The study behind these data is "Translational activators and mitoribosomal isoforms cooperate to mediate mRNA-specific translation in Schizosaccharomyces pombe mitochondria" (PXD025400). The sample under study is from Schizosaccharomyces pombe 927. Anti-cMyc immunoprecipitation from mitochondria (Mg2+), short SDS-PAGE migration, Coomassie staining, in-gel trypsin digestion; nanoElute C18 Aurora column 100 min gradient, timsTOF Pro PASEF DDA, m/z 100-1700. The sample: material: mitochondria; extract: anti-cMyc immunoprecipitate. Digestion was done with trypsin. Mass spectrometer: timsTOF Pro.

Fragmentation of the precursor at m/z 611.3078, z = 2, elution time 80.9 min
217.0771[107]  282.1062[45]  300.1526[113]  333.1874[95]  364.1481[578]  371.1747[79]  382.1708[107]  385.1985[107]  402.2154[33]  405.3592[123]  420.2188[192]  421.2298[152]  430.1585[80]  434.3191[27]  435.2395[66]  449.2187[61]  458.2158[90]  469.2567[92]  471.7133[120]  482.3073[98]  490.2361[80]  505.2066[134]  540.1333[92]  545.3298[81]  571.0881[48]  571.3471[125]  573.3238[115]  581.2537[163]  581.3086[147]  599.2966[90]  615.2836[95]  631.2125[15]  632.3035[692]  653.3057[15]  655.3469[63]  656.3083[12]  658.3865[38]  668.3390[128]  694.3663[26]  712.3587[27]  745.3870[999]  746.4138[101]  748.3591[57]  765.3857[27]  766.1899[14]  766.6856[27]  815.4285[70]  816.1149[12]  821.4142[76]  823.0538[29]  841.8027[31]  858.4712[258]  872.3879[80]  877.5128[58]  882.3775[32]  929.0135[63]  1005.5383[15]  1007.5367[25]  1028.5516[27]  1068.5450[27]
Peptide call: TDFILPDSWK, very strong, 99%
Monoisotopic mass: 1220.6077 Da; Share of listed intensity explained: 46%; Backbone bonds with an ion: 6 of 9; Order taken from the database: T1-D2, P6-D7, W9-K10
Matched peaks:
- 333.1874: y2
- 364.1481: b3
- 402.2154: y3-H2O
- 420.2188: y3
- 421.2298: y7-NH3++
- 632.3035: y5
- 745.3870: y6
- 858.4712: y7
- 1005.5383: y8